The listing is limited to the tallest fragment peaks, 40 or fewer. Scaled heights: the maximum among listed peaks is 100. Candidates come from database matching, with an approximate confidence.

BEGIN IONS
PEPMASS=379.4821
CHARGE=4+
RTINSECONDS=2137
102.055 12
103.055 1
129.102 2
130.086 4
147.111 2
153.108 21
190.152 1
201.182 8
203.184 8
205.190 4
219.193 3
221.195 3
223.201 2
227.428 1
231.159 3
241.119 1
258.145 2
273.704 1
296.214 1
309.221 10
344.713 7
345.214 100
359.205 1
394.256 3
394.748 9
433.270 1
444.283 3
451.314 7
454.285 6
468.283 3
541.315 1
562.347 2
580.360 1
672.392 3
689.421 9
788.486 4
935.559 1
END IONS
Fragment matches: 451.31 -> y1 +K[iTRAQ8plex]; 580.36 -> y2 +E; 231.16 -> b1^2 +[iTRAQ8plex]-R; 689.42 -> b3 +LD; 345.21 -> b3^2; 788.49 -> b4 +V; 394.75 -> b4^2; 935.56 -> b5 +F; 468.28 -> b5^2; 562.35 -> y2-H2O; 672.39 -> b3-NH3; 102.06 -> Imm-E
Proposed peptides:
* [iTRAQ8plex]-RLDVFEK[iTRAQ8plex] 0.99
PTMs: an iTRAQ 8-plex tag on the N-terminus and an iTRAQ 8-plex tag on K7; Formula: C55[13C]14H115N17[15N]2O18; Monoisotopic mass: 1513.9078 Da; Explained intensity: 61%; Backbone bonds with an ion: 5 of 6

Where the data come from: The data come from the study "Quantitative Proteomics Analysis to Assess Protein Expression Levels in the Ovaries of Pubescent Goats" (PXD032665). organism=Capra hircus. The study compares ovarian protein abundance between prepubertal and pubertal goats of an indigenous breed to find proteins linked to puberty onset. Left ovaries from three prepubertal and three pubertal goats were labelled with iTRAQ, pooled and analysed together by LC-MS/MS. Experimental condition: strain: Anhui white goat; material: ovary; itraq mix: prepubertal and pubertal ovaries. The sample was digested using trypsin. The instrument in this experiment was Q Exactive HF.